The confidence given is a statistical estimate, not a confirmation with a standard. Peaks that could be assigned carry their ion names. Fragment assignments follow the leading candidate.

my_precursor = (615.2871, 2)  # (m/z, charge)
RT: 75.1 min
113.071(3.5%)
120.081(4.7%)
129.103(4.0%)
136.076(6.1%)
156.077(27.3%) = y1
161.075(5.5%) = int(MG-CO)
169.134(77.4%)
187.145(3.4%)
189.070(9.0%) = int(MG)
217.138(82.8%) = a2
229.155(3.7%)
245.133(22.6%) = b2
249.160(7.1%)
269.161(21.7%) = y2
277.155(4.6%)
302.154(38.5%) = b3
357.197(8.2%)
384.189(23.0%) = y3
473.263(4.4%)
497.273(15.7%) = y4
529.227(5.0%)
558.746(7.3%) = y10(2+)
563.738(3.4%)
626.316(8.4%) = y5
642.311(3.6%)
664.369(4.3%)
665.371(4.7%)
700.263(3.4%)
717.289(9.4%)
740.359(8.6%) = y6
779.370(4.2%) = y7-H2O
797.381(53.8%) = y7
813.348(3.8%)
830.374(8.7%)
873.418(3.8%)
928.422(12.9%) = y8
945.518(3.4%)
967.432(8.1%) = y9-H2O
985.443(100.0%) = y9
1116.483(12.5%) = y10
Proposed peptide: LMGMGNEIDLH
Probability correct: 0.99
Modifications: none | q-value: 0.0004 | Organism: Homo sapiens | Measured neutral mass: 1228.560 Da

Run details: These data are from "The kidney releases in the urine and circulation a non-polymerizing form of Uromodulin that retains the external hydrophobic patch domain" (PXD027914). The origin of the sample is Homo sapiens. Sample details: method: Orbitrap Fusion Lumos, chymotrypsin digest, EThcD. Proteins were subjected to digestion with chymotrypsin. Acquired with HCD fragmentation.